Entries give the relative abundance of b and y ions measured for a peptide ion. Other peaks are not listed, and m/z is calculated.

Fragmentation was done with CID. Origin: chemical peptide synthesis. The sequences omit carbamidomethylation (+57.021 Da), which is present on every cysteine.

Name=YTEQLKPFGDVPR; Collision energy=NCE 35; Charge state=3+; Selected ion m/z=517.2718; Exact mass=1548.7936
1278.636|1 <b11>
1179.568|1 <b10>
1064.541|1 <b9>
1028.589|1 <y9>
1007.520|1 <b8>
915.505|1 <y8>
860.451|1 <b7>
787.410|13 <y7>
763.398|4 <b6>
693.872|24 <y12(2+)>
690.357|3 <y6>
688.348|1 <b12(2+)>
643.349|100 <y11(2+)>
639.822|1 <b11(2+)>
635.304|10 <b5>
590.288|2 <b10(2+)>
578.827|16 <y10(2+)>
543.289|6 <y5>
522.219|1 <b4>
514.798|1 <y9(2+)>
504.263|2 <b8(2+)>
486.267|2 <y4>
458.256|12 <y8(2+)>
430.729|1 <b7(2+)>
394.208|34 <y7(2+)>
394.161|34 <b3>
382.203|1 <b6(2+)>
371.240|6 <y3>
272.172|2 <y2>
272.148|2 <y5(2+)>
265.118|10 <b2>
243.637|1 <y4(2+)>
186.124|1 <y3(2+)>
175.119|1 <y1>

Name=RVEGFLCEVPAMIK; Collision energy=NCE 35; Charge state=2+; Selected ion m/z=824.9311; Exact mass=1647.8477
1502.749|20 <b13>
1492.754|2 <y13>
1393.685|1 <y12>
1389.665|29 <b12>
1264.643|9 <y11>
1258.625|21 <b11>
1207.621|1 <y10>
1187.588|2 <b10>
1090.535|100 <b9>
1060.553|3 <y9>
991.467|46 <b8>
947.469|4 <y8>
862.424|6 <b7>
787.438|5 <y7>
751.878|5 <b13(2+)>
702.393|15 <b6>
697.346|3 <y12(2+)>
695.336|8 <b12(2+)>
658.396|15 <y6>
629.816|11 <b11(2+)>
604.314|1 <y10(2+)>
594.298|6 <b10(2+)>
589.309|5 <b5>
559.327|50 <y5>
545.771|9 <b9(2+)>
496.237|5 <b8(2+)>
474.238|1 <y8(2+)>
462.274|2 <y4>
442.241|2 <b4>
394.223|1 <y7(2+)>
391.237|8 <y3>
385.219|14 <b3>
260.197|3 <y2>
256.177|1 <b2>

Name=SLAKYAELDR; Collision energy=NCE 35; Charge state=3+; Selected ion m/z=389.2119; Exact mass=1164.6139
766.373|1 <y6>
763.398|1 <b7>
634.356|1 <b6>
603.310|1 <y5>
563.319|1 <b5>
539.798|1 <y9(2+)>
532.273|1 <y4>
496.258|1 <b9(2+)>
483.256|100 <y8(2+)>
447.738|2 <y7(2+)>
438.745|1 <b8(2+)>
403.230|4 <y3>
400.255|1 <b4>
382.203|1 <b7(2+)>
317.682|1 <b6(2+)>
302.158|1 <y5(2+)>
290.146|2 <y2>
282.163|1 <b5(2+)>
272.160|1 <b3>
266.640|1 <y4(2+)>
202.119|1 <y3(2+)>
201.123|9 <b2>
175.119|1 <y1>

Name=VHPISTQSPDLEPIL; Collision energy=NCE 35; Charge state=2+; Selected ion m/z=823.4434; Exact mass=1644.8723
1514.785|1 <b14>
1409.752|2 <y13>
1401.701|1 <b13>
1304.648|100 <b12>
1199.615|2 <y11>
1175.605|19 <b11>
1112.583|2 <y10>
1062.521|6 <b10>
1011.536|2 <y9>
947.495|1 <b9>
883.477|7 <y8>
850.442|14 <b8>
796.445|16 <y7>
763.410|7 <b7>
757.896|46 <b14(2+)>
701.354|19 <b13(2+)>
699.392|1 <y6>
652.828|8 <b12(2+)>
635.351|2 <b6>
588.306|1 <b11(2+)>
584.365|1 <y5>
534.303|1 <b5>
474.251|1 <b9(2+)>
471.281|3 <y4>
447.271|2 <b4>
382.208|1 <b7(2+)>
342.239|28 <y3>
334.187|1 <b3>
245.186|1 <y2>
237.135|1 <b2>

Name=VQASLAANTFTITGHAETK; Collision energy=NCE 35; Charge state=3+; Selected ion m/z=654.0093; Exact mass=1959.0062
1461.733|1 <y14>
1205.616|1 <y11>
1104.568|1 <y10>
1003.521|1 <b10>
957.500|1 <y9>
930.976|2 <y18(2+)>
907.458|1 <b18(2+)>
866.947|100 <y17(2+)>
856.934|2 <b17(2+)>
856.452|2 <y8>
831.428|25 <y16(2+)>
792.412|1 <b16(2+)>
787.912|9 <y15(2+)>
755.405|1 <b8>
743.368|2 <y7>
731.370|15 <y14(2+)>
695.852|9 <y13(2+)>
660.333|1 <y12(2+)>
642.321|12 <y6>
641.362|2 <b7>
603.312|1 <y11(2+)>
585.299|1 <y5>
570.325|2 <b6>
499.287|3 <b5>
479.254|1 <y9(2+)>
448.240|1 <y4>
428.730|1 <y8(2+)>
386.203|1 <b4>
377.203|1 <y3>
372.188|1 <y7(2+)>
299.171|4 <b3>
293.153|1 <y5(2+)>
248.160|2 <y2>
228.134|9 <b2>
224.624|1 <y4(2+)>

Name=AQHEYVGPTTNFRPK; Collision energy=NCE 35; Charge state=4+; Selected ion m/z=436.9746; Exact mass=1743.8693
960.526|1 <y8>
863.473|1 <y7>
785.358|5 <b7>
773.394|1 <y13(2+)>
762.426|1 <y6>
751.363|1 <b13(2+)>
728.336|14 <b6>
704.865|1 <y12(2+)>
673.312|1 <b12(2+)>
661.378|2 <y5>
640.343|1 <y11(2+)>
629.268|14 <b5>
558.812|25 <y10(2+)>
558.618|25 <y14(3+)>
547.335|3 <y4>
533.595|2 <b14(3+)>
515.932|11 <y13(3+)>
509.277|100 <y9(2+)>
501.244|3 <b13(3+)>
492.233|1 <b9(2+)>
480.767|56 <y8(2+)>
470.245|1 <y12(3+)>
466.204|3 <b4>
432.240|1 <y7(2+)>
427.231|3 <y11(3+)>
400.267|2 <y3>
393.182|10 <b7(2+)>
381.716|4 <y6(2+)>
372.877|10 <y10(3+)>
364.672|27 <b6(2+)>
339.854|40 <y9(3+)>
337.162|2 <b3>
331.193|2 <y5(2+)>
320.847|37 <y8(3+)>
315.138|8 <b5(2+)>
288.496|1 <y7(3+)>
274.171|1 <y4(2+)>
244.166|2 <y2>
233.606|1 <b4(2+)>
221.131|1 <y5(3+)>
200.103|1 <b2>
183.117|1 <y4(3+)>
147.113|1 <y1>

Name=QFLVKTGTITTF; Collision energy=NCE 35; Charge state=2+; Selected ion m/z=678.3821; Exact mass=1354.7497
1227.698|1 <y11>
1190.678|2 <b11>
1089.630|14 <b10>
1080.630|36 <y10>
988.583|26 <b9>
967.546|44 <y9>
875.499|6 <b8>
868.477|100 <y8>
774.451|4 <b7>
740.383|31 <y7>
717.429|3 <b6>
639.335|13 <y6>
616.382|6 <b5>
614.353|6 <y11(2+)>
595.843|45 <b11(2+)>
582.313|14 <y5>
545.319|10 <b10(2+)>
540.819|6 <y10(2+)>
488.287|22 <b4>
484.277|3 <y9(2+)>
481.266|5 <y4>
438.253|2 <b8(2+)>
389.218|34 <b3>
368.182|27 <y3>
359.218|1 <b6(2+)>
276.134|19 <b2>
267.134|27 <y2>

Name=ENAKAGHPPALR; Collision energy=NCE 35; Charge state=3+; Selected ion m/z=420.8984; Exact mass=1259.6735
1017.595|1 <y10>
747.426|1 <y7>
708.342|17 <b7>
690.405|21 <y6>
571.283|1 <b6>
566.323|20 <y11(2+)>
553.346|17 <y5>
543.788|1 <b11(2+)>
514.262|1 <b5>
509.301|8 <y10(2+)>
487.246|3 <b10(2+)>
473.783|7 <y9(2+)>
456.293|16 <y4>
409.735|16 <y8(2+)>
403.201|7 <b8(2+)>
374.217|2 <y7(2+)>
359.240|3 <y3>
354.675|5 <b7(2+)>
345.706|12 <y6(2+)>
315.130|1 <b3>
288.203|1 <y2>
286.145|1 <b6(2+)>
277.176|100 <y5(2+)>
257.635|1 <b5(2+)>
244.093|1 <b2>
228.650|6 <y4(2+)>
180.124|1 <y3(2+)>
175.119|1 <y1>

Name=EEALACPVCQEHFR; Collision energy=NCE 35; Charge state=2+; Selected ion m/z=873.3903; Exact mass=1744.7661
1571.662|4 <b13>
1487.688|1 <y12>
1424.593|4 <b12>
1416.651|1 <y11>
1303.567|20 <y10>
1287.534|2 <b11>
1232.530|51 <y9>
1158.492|1 <b10>
1072.499|100 <y8>
1030.433|1 <b9>
975.447|1 <y7>
876.378|1 <y6>
808.869|7 <y13(2+)>
744.348|17 <y12(2+)>
716.347|5 <y5>
708.829|13 <y11(2+)>
674.281|8 <b6>
652.287|9 <y10(2+)>
616.769|14 <y9(2+)>
588.289|7 <y4>
536.753|6 <y8(2+)>
514.251|5 <b5>
488.227|1 <y7(2+)>
459.246|7 <y3>
443.214|1 <b4>
330.130|4 <b3>
322.187|4 <y2>
259.092|1 <b2>

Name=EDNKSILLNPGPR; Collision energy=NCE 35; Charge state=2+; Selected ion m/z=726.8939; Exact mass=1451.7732
1323.738|4 <y12>
1278.669|5 <b12>
1208.711|3 <y11>
1181.616|4 <b11>
1124.595|2 <b10>
1094.668|6 <y10>
1027.542|14 <b9>
966.573|100 <y9>
913.499|14 <b8>
879.541|52 <y8>
800.415|11 <b7>
766.457|79 <y7>
687.331|36 <b6>
662.373|49 <y12(2+)>
653.373|72 <y6>
639.838|8 <b12(2+)>
604.859|76 <y11(2+)>
591.312|15 <b11(2+)>
574.247|11 <b5>
547.838|16 <y10(2+)>
540.289|62 <y5>
514.275|8 <b9(2+)>
487.215|9 <b4>
457.253|4 <b8(2+)>
440.274|13 <y8(2+)>
426.246|59 <y4>
359.120|5 <b3>
344.169|3 <b6(2+)>
329.193|7 <y3>
327.190|3 <y6(2+)>
272.172|5 <y2>
245.077|2 <b2>

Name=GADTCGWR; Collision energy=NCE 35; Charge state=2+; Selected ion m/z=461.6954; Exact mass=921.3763
794.325|60 <y6>
748.272|23 <b7>
679.298|47 <y5>
578.250|66 <y4>
562.193|7 <b6>
505.171|25 <b5>
433.185|8 <y7(2+)>
418.220|61 <y3>
397.666|100 <y6(2+)>
361.198|16 <y2>
345.140|38 <b4>
340.153|6 <y5(2+)>
289.629|2 <y4(2+)>
244.093|19 <b3>
175.119|19 <y1>

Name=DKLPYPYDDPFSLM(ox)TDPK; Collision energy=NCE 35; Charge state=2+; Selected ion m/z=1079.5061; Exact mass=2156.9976
1914.883|92 <y16>
1914.847|92 <b16>
1801.799|33 <y15>
1799.820|7 <b15>
1704.746|3 <y14>
1698.772|2 <b14>
1551.737|4 <b13>
1541.683|53 <y13>
1444.630|3 <y12>
1438.652|2 <b12>
1351.620|5 <b11>
1281.567|9 <y11>
1166.540|40 <y10>
1107.499|70 <b9>
1051.513|100 <y9>
1021.993|43 <y17(2+)>
1006.453|2 <b17(2+)>
992.472|44 <b8>
957.945|45 <y16(2+)>
957.927|45 <b16(2+)>
954.460|2 <y8>
901.403|65 <y15(2+)>
900.413|2 <b15(2+)>
877.445|8 <b7>
852.877|4 <y14(2+)>
807.392|4 <y7>
776.372|1 <b13(2+)>
771.345|37 <y13(2+)>
720.360|4 <y6>
714.382|2 <b6>
676.314|1 <b11(2+)>
617.329|27 <b5>
607.276|3 <y5>
526.260|1 <y9(2+)>
460.240|1 <y4>
454.266|1 <b4>
359.193|1 <y3>
357.213|8 <b3>

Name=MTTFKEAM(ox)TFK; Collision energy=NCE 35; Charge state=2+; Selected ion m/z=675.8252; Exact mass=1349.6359
1219.603|8 <y10>
1204.538|17 <b10>
1118.555|26 <y9>
1057.469|10 <b9>
1017.507|35 <y8>
956.422|11 <b8>
870.439|59 <y7>
809.386|12 <b7>
742.344|85 <y6>
738.349|19 <b6>
613.301|46 <y5>
610.305|46 <y10(2+)>
609.307|9 <b5>
602.772|6 <b10(2+)>
559.781|100 <y9(2+)>
542.264|16 <y4>
529.238|7 <b9(2+)>
509.257|20 <y8(2+)>
481.212|7 <b4>
435.723|15 <y7(2+)>
405.197|2 <b7(2+)>
395.229|14 <y3>
334.143|4 <b3>
307.154|1 <y5(2+)>
305.157|1 <b5(2+)>
294.181|10 <y2>
233.095|7 <b2>